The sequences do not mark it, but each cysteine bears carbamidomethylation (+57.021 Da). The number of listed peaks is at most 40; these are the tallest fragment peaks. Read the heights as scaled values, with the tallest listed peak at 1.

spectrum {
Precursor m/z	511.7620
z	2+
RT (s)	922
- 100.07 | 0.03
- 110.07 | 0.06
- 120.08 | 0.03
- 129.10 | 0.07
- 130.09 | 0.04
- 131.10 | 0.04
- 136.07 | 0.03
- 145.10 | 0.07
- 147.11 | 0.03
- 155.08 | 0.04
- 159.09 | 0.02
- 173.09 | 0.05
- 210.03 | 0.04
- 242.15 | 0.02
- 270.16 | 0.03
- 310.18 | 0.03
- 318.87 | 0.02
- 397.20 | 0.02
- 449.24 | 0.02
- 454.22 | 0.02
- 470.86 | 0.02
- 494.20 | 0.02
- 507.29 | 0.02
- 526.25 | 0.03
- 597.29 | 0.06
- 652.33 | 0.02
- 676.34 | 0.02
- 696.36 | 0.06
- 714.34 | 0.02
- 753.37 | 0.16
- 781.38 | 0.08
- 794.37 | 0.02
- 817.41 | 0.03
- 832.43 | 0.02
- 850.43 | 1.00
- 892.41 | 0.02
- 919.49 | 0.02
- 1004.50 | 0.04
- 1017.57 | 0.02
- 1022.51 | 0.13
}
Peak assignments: 129.10 y1-H2O; 145.10 a2; 147.11 y1; 155.08 b2-H2O; 173.09 b2; 242.15 a3; 310.18 y2; 397.20 y3; 526.25 y4; 597.29 y5; 696.36 y6; 753.37 y7; 832.43 y8-H2O; 850.43 y8; 1022.51 parent
ID: ATPGVAESYK (99%)
PTMs: none
Molecular formula: C45H71N11O16
Monoisotopic mass: 1021.5080 Da
Bond coverage: 8 of 9
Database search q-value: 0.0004
Stretches of unproven order: A1-T2

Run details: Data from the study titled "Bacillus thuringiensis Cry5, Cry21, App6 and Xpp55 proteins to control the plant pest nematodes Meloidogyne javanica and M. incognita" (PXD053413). The sample was obtained from Bacillus thuringiensis. The digestion used trypsin. Instrument of acquisition: TripleTOF 6600.